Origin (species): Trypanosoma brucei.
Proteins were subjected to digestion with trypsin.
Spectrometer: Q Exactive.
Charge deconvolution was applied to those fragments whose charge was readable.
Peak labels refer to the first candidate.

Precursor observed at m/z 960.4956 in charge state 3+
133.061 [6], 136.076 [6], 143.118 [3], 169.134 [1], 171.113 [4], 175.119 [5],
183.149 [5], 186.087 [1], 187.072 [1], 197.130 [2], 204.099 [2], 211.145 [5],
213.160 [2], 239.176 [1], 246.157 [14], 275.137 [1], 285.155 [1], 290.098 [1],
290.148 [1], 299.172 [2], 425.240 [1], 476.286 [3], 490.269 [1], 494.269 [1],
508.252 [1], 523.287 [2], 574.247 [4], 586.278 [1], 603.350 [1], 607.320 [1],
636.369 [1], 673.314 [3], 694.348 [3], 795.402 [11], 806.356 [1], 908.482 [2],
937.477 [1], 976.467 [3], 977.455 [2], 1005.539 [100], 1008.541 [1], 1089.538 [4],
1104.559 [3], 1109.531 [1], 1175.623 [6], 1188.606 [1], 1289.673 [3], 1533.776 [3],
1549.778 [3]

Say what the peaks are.
175.119 y1; 246.157 y2; 508.252 y4; 607.320 y5; 694.348 y6; 795.402 y7; 908.482 y8; 1005.539 y9; 1289.673 y12; 171.113 b2; 603.350 b6; 976.467 b9; 1089.538 b10; 1188.606 b11; 494.269 y9-H2O++; 143.118 a2; 183.149 int IP-CO; 187.072 int DA; 211.145 int IP; 213.160 int IV; 285.155 int ING; 290.098 int SSD; 136.076 imm. Y

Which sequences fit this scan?
GILGYVDEEIVSSDINGIPLTSVFDAR
Chance of being right: 99%
Next best: none

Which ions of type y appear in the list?
y1, y2, y4, y5, y6, y7, y8, y9 and y12.

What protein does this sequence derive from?
Glyceraldehyde-3-phosphate dehydrogenase, cytosolic (P10097), residues 270 to 296.

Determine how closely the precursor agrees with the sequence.
Expected m/z 960.4939; deviation +1.7 ppm.

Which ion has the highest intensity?
The peak at m/z 1005.539 is the ion y9, which here means the last 9 residues (PLTSVFDAR), charge 1+.